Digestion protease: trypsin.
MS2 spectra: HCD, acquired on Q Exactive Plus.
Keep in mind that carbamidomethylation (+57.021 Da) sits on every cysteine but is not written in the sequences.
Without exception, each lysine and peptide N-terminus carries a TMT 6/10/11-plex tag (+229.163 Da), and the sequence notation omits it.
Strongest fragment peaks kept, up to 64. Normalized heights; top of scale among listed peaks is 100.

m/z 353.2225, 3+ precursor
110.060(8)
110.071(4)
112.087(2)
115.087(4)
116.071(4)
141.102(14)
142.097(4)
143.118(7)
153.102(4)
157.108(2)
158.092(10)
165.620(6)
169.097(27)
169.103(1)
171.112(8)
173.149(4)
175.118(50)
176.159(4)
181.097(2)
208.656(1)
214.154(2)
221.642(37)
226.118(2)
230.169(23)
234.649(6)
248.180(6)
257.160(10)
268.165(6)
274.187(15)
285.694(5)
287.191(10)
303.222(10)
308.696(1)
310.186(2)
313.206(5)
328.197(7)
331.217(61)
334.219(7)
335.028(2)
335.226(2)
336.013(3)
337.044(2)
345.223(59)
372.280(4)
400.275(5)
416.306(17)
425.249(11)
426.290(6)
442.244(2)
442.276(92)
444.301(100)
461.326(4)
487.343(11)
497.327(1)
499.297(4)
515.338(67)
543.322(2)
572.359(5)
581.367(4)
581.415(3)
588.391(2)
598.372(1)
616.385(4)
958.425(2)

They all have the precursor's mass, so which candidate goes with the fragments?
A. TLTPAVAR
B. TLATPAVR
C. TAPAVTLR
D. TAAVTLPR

Candidate B: TLATPAVR. Matches among the b and y ions: 5 for A, 10 for B, 2 for C and 3 for D.

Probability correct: 99%
Explained peaks: 112.087 is imm(R-NH3), 141.102 is PA-CO internal, 143.118 is AV-CO internal, 157.108 is y1-H2O, 158.092 is y1-NH3, 169.097 is PA internal, 171.112 is AV internal, 175.118 is y1, 221.642 is y4^2, 230.169 is intact tag, 257.160 is y2-NH3, 268.165 is PAV internal, 274.187 is y2, 303.222 is a1, 328.197 is y3-NH3, 331.217 is b1, 345.223 is y3, 416.306 is a2, 425.249 is y4-NH3, 426.290 is b2-H2O, 442.276 is y4, 444.301 is b2, 487.343 is a3, 497.327 is b3-H2O, 515.338 is b3, 543.322 is y5, 588.391 is a4, 598.372 is b4-H2O, 616.385 is b4